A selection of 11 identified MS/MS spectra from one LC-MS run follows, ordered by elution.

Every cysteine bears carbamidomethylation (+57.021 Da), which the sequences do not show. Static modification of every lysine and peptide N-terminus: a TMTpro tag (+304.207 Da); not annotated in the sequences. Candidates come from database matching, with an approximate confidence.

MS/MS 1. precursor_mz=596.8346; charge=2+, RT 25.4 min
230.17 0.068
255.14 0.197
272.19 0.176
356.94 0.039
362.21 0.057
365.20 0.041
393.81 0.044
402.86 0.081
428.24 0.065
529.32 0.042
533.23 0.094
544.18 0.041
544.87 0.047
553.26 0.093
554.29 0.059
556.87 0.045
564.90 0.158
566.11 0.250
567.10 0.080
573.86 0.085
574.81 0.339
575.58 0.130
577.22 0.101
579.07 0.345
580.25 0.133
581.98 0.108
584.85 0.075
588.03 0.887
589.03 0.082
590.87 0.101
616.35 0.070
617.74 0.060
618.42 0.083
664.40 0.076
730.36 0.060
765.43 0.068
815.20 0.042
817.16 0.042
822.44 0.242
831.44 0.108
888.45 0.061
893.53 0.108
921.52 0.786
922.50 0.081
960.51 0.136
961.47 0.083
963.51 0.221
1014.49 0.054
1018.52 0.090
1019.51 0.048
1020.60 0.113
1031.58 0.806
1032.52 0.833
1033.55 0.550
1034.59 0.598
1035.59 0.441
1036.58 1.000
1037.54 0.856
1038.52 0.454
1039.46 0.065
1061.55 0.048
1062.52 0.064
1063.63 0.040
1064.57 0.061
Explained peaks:
272.19  y2
428.24  y4
529.32  y5
616.35  y6
730.36  y7
831.44  y8
362.21  b1
577.22  b3
664.40  b4
765.43  b5
822.44  b6
921.52  b7
1018.52  b8
255.14  y2-NH3
893.53  a7
588.03  prec-H2O 2+
922.50  b7 M+1
1019.51  b8 M+1
Proposed peptide: GTNSTGVPR - 0.99
PTMs: only the fixed ones | Molecular formula: C43[13C]7H86N14[15N]2O17 | Precursor mass error: +1.2 ppm | Bonds covered: 8 of 8 | Order not shown by the fragments: none

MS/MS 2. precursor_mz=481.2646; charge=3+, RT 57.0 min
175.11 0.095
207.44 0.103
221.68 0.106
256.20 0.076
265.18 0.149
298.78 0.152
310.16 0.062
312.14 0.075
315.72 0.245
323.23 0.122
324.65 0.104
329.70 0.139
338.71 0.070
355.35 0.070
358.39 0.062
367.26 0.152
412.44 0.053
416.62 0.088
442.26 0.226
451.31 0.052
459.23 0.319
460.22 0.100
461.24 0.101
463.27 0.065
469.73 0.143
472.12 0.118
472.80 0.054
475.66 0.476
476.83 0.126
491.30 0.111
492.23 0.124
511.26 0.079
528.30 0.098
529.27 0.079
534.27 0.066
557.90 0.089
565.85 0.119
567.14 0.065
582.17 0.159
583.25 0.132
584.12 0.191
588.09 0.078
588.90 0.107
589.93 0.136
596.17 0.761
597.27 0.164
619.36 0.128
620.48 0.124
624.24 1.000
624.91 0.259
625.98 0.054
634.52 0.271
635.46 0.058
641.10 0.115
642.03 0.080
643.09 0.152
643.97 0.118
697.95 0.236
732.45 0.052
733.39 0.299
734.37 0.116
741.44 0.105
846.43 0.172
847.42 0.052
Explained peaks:
175.11  y1
312.14  y2
459.23  y3
596.17  y4
298.78  y4 2+
355.35  y5 2+
412.44  y6 2+
491.30  b1
619.36  b2
733.39  b3
846.43  b4
492.23  b5 2+
565.85  b6 2+
634.52  b7 2+
463.27  a1
460.22  y3 M+1
597.27  y4 M+1
734.37  b3 M+1
847.42  b4 M+1
Proposed peptide: WQNIHFHR - 0.99
PTMs: only the fixed ones | Molecular formula: C61[13C]7H97N19[15N]2O14 | Precursor mass error: +1.4 ppm | Bonds covered: 7 of 7 | Order not shown by the fragments: none

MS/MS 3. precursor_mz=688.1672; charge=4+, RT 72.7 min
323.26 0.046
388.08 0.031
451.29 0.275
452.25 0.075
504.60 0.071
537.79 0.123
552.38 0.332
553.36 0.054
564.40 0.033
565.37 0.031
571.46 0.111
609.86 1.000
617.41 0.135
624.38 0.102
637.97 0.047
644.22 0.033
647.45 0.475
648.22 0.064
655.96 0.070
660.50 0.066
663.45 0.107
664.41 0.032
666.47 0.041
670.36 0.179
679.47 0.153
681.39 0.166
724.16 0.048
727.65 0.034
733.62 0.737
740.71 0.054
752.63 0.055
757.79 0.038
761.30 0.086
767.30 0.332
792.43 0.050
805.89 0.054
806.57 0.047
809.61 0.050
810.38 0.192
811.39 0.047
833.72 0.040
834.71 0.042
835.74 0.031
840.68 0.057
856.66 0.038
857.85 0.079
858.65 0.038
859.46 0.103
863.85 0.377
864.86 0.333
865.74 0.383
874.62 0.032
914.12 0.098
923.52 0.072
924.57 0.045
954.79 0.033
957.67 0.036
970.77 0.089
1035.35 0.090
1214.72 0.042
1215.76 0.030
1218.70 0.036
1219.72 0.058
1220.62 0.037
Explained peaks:
451.29  y1
552.38  y2
681.39  y3
810.38  y4
923.52  y5
670.36  y9 2+
537.79  b7 3+
856.66  b8 2+
571.46  b8 3+
914.12  b9 2+
609.86  b9 3+
970.77  b10 2+
647.45  b10 3+
1035.35  b11 2+
733.62  b12 3+
767.30  b13 3+
663.45  y3-H2O
792.43  y4-H2O
452.25  y1 M+1
553.36  y2 M+1
811.39  y4 M+1
924.57  y5 M+1
Proposed peptide: KKGPSTVTDLEETK - 0.99
PTMs: only the fixed ones | Molecular formula: C97[13C]28H213N21[15N]8O37 | Precursor mass error: +0.6 ppm | Bonds covered: 8 of 13 | Order not shown by the fragments: K1-S5, T6-V7

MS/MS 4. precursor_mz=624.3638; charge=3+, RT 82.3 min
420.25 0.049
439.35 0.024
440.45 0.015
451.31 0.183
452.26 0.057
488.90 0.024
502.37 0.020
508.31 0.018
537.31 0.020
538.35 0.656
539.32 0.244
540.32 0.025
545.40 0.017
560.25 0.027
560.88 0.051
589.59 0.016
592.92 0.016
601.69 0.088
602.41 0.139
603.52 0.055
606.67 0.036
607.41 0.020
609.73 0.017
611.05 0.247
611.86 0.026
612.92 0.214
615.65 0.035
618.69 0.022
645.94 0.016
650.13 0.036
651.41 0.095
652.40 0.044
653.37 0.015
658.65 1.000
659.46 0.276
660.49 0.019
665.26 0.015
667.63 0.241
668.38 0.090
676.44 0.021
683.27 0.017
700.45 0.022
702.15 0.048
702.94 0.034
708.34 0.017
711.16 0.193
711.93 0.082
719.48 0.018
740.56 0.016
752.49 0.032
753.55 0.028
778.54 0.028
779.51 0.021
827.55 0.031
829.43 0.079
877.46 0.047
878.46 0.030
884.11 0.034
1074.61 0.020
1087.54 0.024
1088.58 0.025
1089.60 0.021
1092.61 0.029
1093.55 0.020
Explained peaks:
451.31  y1
538.35  y2
651.41  y3
752.49  y4
778.54  b5
877.46  b6
439.35  b6 2+
611.05  b9 2+
667.63  b10 2+
711.16  b11 2+
601.69  b9-H2O 2+
658.65  b10-H2O 2+
452.26  y1 M+1
539.32  y2 M+1
652.40  y3 M+1
878.46  b6 M+1
Proposed peptide: ADSSLVNQTISK - 0.99
PTMs: only the fixed ones | Molecular formula: C68[13C]14H141N17[15N]4O27 | Precursor mass error: +2.1 ppm | Bonds covered: 6 of 11 | Order not shown by the fragments: A1-L5, N7-Q8

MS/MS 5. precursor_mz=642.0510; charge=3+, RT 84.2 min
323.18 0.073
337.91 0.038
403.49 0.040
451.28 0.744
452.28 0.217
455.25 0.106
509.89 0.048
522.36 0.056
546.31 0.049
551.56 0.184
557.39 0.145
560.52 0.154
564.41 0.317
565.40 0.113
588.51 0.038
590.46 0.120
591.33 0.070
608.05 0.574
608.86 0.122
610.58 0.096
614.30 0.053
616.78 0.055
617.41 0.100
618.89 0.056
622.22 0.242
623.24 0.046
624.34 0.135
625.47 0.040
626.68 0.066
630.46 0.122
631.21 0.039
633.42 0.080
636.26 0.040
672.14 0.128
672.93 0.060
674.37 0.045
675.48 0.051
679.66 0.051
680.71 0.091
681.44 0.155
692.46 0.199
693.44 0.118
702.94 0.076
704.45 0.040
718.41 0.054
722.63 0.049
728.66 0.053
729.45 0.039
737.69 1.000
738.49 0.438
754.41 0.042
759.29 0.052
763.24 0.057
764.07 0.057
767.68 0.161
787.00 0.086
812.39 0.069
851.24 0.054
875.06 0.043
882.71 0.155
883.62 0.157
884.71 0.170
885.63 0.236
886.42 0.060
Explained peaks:
451.28  y1
564.41  y2
692.46  y3
590.46  b3
718.41  b4
560.52  b8 2+
737.69  b11 2+
608.05  b9-H2O 2+
452.28  y1 M+1
565.40  y2 M+1
693.44  y3 M+1
Proposed peptide: ATIQDQGTLQIK - 0.90
PTMs: only the fixed ones | Molecular formula: C72[13C]14H148N18[15N]4O26 | Precursor mass error: +1.3 ppm | Bonds covered: 6 of 11 | Order not shown by the fragments: A1-I3, D5-T8

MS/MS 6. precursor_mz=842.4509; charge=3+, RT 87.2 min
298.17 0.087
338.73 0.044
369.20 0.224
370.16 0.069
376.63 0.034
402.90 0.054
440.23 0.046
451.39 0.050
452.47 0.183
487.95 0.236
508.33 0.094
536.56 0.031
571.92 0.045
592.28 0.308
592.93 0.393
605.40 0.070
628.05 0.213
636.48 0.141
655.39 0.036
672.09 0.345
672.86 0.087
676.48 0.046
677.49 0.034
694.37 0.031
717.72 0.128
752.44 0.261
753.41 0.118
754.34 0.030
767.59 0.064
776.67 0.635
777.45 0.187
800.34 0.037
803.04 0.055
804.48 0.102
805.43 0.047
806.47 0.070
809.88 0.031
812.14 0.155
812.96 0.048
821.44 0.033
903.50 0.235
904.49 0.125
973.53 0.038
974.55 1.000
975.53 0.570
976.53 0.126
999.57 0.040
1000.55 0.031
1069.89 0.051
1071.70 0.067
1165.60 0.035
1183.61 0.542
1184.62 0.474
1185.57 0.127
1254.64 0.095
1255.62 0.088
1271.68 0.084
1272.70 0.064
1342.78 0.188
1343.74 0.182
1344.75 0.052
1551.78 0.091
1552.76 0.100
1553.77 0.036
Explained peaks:
451.39  y1
508.33  y2
655.39  y3
752.44  y4
999.57  y6
1183.61  y8
592.28  y8 2+
1254.64  y9
1551.78  y12
776.67  y12 2+
812.14  y13 2+
605.40  b4
676.48  b5
338.73  b5 2+
804.48  b6
903.50  b7
452.47  b7 2+
974.55  b8
487.95  b8 2+
1071.70  b9
571.92  b10 2+
1271.68  b11
636.48  b11 2+
1342.78  b12
672.09  b12 2+
821.44  y5-H2O
1165.60  y8-H2O
803.04  y13-H2O 2+
753.41  y4 M+1
805.43  b6 M+1
904.49  b7 M+1
975.53  b8 M+1
1184.62  y8 M+1
1255.62  y9 M+1
1272.70  b11 M+1
1343.74  b12 M+1
1552.76  y12 M+1
Proposed peptide: AASAAQVAPAEAPSCSPFGK - 0.99
PTMs: only the fixed ones | Molecular formula: C98[13C]14H179N25[15N]4O34S | Precursor mass error: +2.7 ppm | Bonds covered: 14 of 19 | Order not shown by the fragments: A1-A4, P13-S14, C15-S16

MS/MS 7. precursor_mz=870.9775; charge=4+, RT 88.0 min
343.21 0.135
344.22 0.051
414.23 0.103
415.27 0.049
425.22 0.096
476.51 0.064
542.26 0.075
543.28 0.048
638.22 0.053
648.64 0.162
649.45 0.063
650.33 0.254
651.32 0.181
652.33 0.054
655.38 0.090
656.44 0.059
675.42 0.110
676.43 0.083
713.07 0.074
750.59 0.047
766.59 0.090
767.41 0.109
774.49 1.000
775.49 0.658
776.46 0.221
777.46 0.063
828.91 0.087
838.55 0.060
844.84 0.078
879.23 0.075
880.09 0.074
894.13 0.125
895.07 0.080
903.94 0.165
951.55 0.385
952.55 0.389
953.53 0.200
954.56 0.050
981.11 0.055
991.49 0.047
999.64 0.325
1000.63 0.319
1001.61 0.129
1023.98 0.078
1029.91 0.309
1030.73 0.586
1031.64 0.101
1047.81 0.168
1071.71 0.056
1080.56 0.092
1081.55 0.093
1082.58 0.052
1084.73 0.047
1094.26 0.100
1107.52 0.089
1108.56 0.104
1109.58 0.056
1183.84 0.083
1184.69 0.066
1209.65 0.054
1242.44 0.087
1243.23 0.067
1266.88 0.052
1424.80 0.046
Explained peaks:
343.21  y3
414.23  y4
542.26  y5
655.38  y6
951.55  y9
476.51  y9 2+
1080.56  y10
981.11  y20 2+
1029.91  y21 2+
675.42  b4
774.49  b5
999.64  b7
1030.73  b18 2+
1084.73  y22-H2O 2+
Proposed peptide: TAVVVPQPQAQPATAPQAAAAQEPAQIQAPAR - 0.90
PTMs: only the fixed ones | Molecular formula: C146[13C]7H251N43[15N]2O47 | Precursor mass error: -0.0 ppm | Bonds covered: 12 of 31 | Order not shown by the fragments: T1-V4, P6-Q7, P8-Q11, A13-A18, A19-Q22, P24-Q26, P30-R32

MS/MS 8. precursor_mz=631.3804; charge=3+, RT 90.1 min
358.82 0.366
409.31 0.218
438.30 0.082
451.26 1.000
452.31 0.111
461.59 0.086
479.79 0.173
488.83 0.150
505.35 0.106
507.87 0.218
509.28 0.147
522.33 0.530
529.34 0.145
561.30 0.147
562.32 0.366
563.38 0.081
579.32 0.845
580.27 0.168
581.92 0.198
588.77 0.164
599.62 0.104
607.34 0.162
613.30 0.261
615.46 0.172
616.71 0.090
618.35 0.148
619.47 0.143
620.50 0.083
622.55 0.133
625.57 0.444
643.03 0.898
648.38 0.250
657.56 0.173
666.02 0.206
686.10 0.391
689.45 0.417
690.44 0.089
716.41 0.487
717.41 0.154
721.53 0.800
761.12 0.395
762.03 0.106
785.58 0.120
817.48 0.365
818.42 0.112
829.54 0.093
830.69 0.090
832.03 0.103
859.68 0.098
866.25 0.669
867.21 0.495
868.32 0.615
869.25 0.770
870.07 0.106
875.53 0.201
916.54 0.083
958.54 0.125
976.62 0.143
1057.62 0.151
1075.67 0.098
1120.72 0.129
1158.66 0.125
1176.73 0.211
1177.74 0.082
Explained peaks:
451.26  y1
579.32  y2
716.41  y3
358.82  y3 2+
817.48  y4
409.31  y4 2+
916.54  y5
509.28  y6 2+
505.35  b2
618.35  b3
689.45  b4
875.53  b5
438.30  b5 2+
976.62  b6
488.83  b6 2+
1075.67  b7
1176.73  b8
588.77  b8 2+
657.56  b9 2+
721.53  b10 2+
562.32  y2-NH3
958.54  b6-H2O
479.79  b6-H2O 2+
1057.62  b7-H2O
529.34  b7-H2O 2+
1158.66  b8-H2O
648.38  b9-H2O 2+
625.57  prec-H2O 3+
452.31  y1 M+1
563.38  y2-NH3 M+1
580.27  y2 M+1
690.44  b4 M+1
717.41  y3 M+1
818.42  y4 M+1
1177.74  b8 M+1
Proposed peptide: SILAWTVTHQK - 0.99
PTMs: only the fixed ones | Molecular formula: C75[13C]14H144N18[15N]4O22 | Precursor mass error: +0.9 ppm | Bonds covered: 9 of 10 | Order not shown by the fragments: S1-I2

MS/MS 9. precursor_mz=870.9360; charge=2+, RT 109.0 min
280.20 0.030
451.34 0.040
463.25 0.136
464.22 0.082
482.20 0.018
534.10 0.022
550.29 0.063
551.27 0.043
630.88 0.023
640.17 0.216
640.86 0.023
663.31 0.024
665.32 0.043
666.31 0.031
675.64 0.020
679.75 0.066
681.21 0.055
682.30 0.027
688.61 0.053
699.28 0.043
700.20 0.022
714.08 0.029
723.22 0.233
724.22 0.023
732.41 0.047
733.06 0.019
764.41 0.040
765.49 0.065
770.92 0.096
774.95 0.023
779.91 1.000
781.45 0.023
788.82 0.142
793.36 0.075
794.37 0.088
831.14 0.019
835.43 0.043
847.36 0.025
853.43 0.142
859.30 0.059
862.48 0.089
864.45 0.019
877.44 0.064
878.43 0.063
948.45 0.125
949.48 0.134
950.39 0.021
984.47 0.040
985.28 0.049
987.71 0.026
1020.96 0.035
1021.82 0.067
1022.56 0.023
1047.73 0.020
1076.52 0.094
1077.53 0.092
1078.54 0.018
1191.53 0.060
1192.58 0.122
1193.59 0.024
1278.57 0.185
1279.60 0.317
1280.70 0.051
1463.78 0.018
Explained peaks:
463.25  y4
550.29  y5
665.32  y6
793.36  y7
663.31  b3
764.41  b4
877.44  b5
948.45  b6
1076.52  b7
1191.53  b8
1278.57  b9
847.36  y8-NH3
Proposed peptide: DQDTLAQDSPSLF - 0.99
PTMs: only the fixed ones | Molecular formula: C69[13C]7H118N16[15N]2O28 | Precursor mass error: +2.1 ppm | Bonds covered: 7 of 12 | Order not shown by the fragments: D1-D3, P10-F13

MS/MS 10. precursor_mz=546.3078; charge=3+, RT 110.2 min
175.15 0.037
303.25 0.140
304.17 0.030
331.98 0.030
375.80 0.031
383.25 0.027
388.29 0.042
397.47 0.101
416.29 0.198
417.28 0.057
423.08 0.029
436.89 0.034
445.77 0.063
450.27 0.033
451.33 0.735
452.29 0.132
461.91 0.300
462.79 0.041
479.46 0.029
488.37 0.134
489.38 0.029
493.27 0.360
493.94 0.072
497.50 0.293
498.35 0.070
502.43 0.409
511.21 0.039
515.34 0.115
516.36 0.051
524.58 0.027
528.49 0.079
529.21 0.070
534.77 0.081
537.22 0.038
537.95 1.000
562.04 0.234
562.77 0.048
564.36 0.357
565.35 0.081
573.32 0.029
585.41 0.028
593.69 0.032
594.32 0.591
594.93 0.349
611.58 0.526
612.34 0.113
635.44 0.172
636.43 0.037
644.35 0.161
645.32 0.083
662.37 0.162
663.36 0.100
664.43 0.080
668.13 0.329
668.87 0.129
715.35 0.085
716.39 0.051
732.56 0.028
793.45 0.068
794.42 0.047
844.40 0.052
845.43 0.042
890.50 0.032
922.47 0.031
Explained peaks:
175.15  y1
303.25  y2
416.29  y3
515.34  y4
644.35  y5
715.35  y6
844.40  y7
662.37  b3
793.45  b4
397.47  b4 2+
922.47  b5
461.91  b5 2+
497.50  b6 2+
562.04  b7 2+
611.58  b8 2+
668.13  b9 2+
488.37  y8 2+ or b6-H2O 2+
417.28  y3 M+1
516.36  y4 M+1
645.32  y5 M+1
716.39  y6 M+1
Proposed peptide: FPLMEAEVLQR - 0.90
PTMs: only the fixed ones | Molecular formula: C68[13C]7H122N16[15N]2O20S | Precursor mass error: +2.2 ppm | Bonds covered: 8 of 10 | Order not shown by the fragments: F1-L3

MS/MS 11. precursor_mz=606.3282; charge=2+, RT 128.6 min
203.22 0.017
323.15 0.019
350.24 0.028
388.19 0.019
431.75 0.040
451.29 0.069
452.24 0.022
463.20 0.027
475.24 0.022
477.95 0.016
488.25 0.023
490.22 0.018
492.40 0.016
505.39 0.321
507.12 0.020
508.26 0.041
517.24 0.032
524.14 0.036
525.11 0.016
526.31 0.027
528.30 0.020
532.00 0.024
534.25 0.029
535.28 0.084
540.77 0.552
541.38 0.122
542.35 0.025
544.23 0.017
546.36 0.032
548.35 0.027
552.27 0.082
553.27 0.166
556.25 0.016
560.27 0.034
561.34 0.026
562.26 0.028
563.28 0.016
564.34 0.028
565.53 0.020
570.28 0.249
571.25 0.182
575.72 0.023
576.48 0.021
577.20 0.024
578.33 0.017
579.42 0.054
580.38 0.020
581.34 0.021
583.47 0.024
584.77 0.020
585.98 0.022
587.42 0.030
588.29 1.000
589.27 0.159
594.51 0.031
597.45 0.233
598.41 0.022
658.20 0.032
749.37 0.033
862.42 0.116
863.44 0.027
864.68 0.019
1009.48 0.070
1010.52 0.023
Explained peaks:
350.24  y3
463.20  y4
562.26  y5
535.28  b2
749.37  b4
862.42  b5
1009.48  b6
517.24  b2-H2O
597.45  prec-H2O 2+
863.44  b5 M+1
1010.52  b6 M+1
Proposed peptide: DDDVLFAL - 0.90
PTMs: only the fixed ones | Molecular formula: C49[13C]7H87N9[15N]2O18 | Precursor mass error: +1.0 ppm | Bonds covered: 5 of 7 | Order not shown by the fragments: D1-D2, A7-L8

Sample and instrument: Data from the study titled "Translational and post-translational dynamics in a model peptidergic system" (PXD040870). The sample is from Rattus norvegicus. Tissue lysed, trypsin digested, TMTpro 16-plex labelled and pooled; high pH reversed-phase fractionation (20 fractions) or TiO2/FeNTA phosphopeptide enrichment; nano-LC Orbitrap Fusion Lumos, SPS-MS3. The sample: strain: Sprague Dawley; material: supraoptic nucleus (neuronal cell bodies); group: treatments mixed within TMT plex: control and 48 h water deprivation; fraction: 12. Proteolysis: trypsin. Spectra were recorded on Orbitrap Fusion Lumos using CID fragmentation. Low-resolution MS/MS; allow 0.5 m/z on fragment masses.